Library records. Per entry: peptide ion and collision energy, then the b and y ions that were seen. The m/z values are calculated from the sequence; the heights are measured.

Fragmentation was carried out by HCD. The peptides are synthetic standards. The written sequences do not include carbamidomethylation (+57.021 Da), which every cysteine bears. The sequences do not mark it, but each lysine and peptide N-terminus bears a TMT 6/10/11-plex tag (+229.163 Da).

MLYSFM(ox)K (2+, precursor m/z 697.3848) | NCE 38
361.211	999	b1
376.276	433	y1
474.295	733	b2
637.358	366	b3
670.380	33	y3
724.390	333	b4
757.412	67	y4
871.459	133	b5
920.475	33	y5

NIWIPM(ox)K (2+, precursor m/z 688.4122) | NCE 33
344.213	611	b1
376.276	253	y1
457.297	731	b2
523.311	15	y2
620.364	895	y3
643.377	999	b3
733.448	134	y4
756.461	954	b4
919.527	89	y5
1032.611	30	y6

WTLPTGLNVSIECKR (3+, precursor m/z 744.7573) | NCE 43
175.119	509	y1
266.692	30	y2(2+)
346.707	160	y3(2+)
411.229	40	y4(2+)
416.250	759	b1
467.771	30	y5(2+)
511.287	70	y6(2+)
517.297	999	b2
532.377	60	y2
560.821	30	y7(2+)
617.842	40	y8(2+)
630.381	819	b3
674.384	40	y9(2+)
692.407	140	y3
702.895	50	y10(2+)
727.434	20	b4
753.419	50	y11(2+)
801.945	190	y12(2+)
821.450	80	y4
828.482	70	b5
858.487	40	y13(2+)
885.503	250	b6
909.011	20	y14(2+)
934.534	60	y5
998.587	60	b7
1021.566	210	y6
1029.577	20	b14(2+)
1112.630	50	b8
1120.635	80	y7
1234.677	70	y8
1347.762	20	y9
1404.783	20	y10
1505.831	20	y11
1602.884	30	y12

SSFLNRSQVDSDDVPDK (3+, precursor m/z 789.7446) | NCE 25
294.681	70	y3(2+)
317.202	30	b1
376.276	470	y1
467.769	30	b6(2+)
491.303	30	y2
511.285	20	b7(2+)
551.303	10	b3
575.314	20	b8(2+)
588.355	450	y3
624.849	50	b9(2+)
664.387	20	b4
682.362	779	b10(2+)
687.424	460	y4
725.878	30	b11(2+)
778.430	40	b5
783.391	509	b12(2+)
795.402	20	y12(2+)
802.451	210	y5
840.905	999	b13(2+)
890.439	460	b14(2+)
917.478	30	y6
982.500	20	y15(2+)
996.479	539	b16(2+)
1004.510	360	y7
1026.016	50	y16(2+)
1119.537	40	y8
1433.696	20	y11
1680.803	20	b13

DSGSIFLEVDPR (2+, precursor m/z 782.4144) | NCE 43
175.119	360	y1
272.172	999	y2
345.197	80	b1
432.229	30	b2
489.251	40	b3
576.283	180	b4
689.367	140	b5
836.435	120	b6
949.519	30	b7
1078.562	40	b8
1292.657	20	b10

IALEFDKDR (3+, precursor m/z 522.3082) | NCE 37
175.119	999	y1
290.146	30	y2
324.206	739	y3(2+)
343.254	310	b1
381.719	40	y4(2+)
414.291	430	b2
455.253	340	y5(2+)
519.775	50	y6(2+)
527.375	360	b3
576.317	60	y7(2+)
611.835	290	y8(2+)
638.389	70	b7(2+)
647.404	90	y3
656.418	440	b4
695.903	599	b8(2+)
803.486	50	b5
909.499	40	y5
918.513	290	b6
1038.542	60	y6
1151.626	30	y7
1222.663	70	y8

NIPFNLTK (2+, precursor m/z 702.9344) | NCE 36
344.213	90	b1
376.276	430	y1
457.297	999	b2
474.789	30	y6(2+)
477.323	360	y2
554.350	60	b3
590.407	200	y3
701.418	110	b4
704.450	280	y4
815.461	230	b5
851.519	120	y5
928.545	120	b6
948.572	859	y6
1029.593	110	b7
1061.656	20	y7